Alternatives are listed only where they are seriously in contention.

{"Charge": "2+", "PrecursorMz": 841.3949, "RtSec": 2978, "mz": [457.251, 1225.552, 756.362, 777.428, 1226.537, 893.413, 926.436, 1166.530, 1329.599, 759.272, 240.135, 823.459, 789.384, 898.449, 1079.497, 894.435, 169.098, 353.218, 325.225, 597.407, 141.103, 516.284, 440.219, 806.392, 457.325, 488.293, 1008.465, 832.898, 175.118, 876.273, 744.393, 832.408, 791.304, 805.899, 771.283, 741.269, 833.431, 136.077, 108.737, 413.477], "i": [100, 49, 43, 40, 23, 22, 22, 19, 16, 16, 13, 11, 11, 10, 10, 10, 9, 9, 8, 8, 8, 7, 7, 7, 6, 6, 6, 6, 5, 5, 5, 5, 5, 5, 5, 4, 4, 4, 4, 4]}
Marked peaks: y1 +R (175.118), y4 +PAN (457.251), y7 +PSD (756.362), y8 +H (893.413), y9 +D (1008.465), y10 +A (1079.497), y11 +S (1166.530), y12 +Y (1329.599), b2 +AP (169.098), b3 +A (240.135), b4 +L (353.218), b5 +Y (516.284), b8 +SAD (789.384), b9 +H (926.436), b12 +PSD (1225.552), y4-NH3 (440.219), a2 (141.103), a4 (325.225), a9 (898.449), precursor-H2O(2+) (832.408), precursor-NH3(2+) (832.898), Imm-Y (136.077)
Candidate peptides:
1. APALYSADHPSDPANR | 45%
2. APAIYSADHPSDPANR | 45%
Mass alone cannot separate the I and L versions.

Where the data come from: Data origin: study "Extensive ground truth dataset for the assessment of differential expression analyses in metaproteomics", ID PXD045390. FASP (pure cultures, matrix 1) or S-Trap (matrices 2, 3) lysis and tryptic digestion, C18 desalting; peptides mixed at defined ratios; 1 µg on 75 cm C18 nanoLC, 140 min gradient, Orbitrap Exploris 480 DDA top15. Peptides were produced with trypsin as the protease. Instrument: Orbitrap Exploris 480 (fragmentation by HCD).